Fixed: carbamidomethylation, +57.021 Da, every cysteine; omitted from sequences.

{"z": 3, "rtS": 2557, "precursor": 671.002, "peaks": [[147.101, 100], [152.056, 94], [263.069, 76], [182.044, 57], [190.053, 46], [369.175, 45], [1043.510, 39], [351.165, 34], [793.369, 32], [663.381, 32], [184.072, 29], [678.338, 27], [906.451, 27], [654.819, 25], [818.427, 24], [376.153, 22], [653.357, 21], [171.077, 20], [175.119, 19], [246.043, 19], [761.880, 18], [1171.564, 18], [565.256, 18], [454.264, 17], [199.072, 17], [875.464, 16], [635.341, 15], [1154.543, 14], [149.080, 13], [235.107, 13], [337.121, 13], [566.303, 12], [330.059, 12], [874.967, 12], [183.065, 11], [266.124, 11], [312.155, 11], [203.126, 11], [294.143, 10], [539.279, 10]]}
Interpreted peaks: 175.119 [y(1)]; 565.256 [y(5)]; 678.338 [y(6)]; 793.369 [y(7)]; 906.451 [y(8)]; 1043.510 [y(9)]; 1171.564 [y(10)]; 654.819 [y(11)²⁺]; 761.880 [y(13)²⁺]; 818.427 [y(14)²⁺]; 874.967 [y(15)²⁺]; 263.069 [b(2)]; 376.153 [b(3)]; 1154.543 [y(10)-NH3]; 199.072 [b(2)-CH4SO]; 312.155 [b(3)-CH4SO]; 875.464 [y(15)²⁺ 13C]
Putative peptide: DM[Oxidation]LLTLHQHLDLSSSER
Assignment confidence: 0.99
Competing matches: none close
Mods: oxidation on M2; Chemical formula: C84H139N25O30S; Calculated mass: 2009.9840 Da; Intensity explained: 39%; Observed mass: 2009.984 Da; Residues whose order the peaks leave open: D1-M2, T5-L6, S13-E16

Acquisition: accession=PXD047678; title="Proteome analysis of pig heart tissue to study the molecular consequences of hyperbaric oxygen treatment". Derived from Sus scrofa domesticus. Heart tissue minced, Triton X-100 extraction into pellet (myofilaments) and supernatant, SDS solubilisation, FASP digestion, C18/SCX stage-tip fractionation; nanoLC-MS/MS on Q Exactive, C18 column, data-dependent acquisition, positive mode. Experimental condition: material: heart tissue (left ventricle); treatment: control (normobaric ventilation); extract: Triton X-100 soluble supernatant. Peptides were generated by digestion with trypsin. Instrument: Q Exactive (fragmentation by HCD).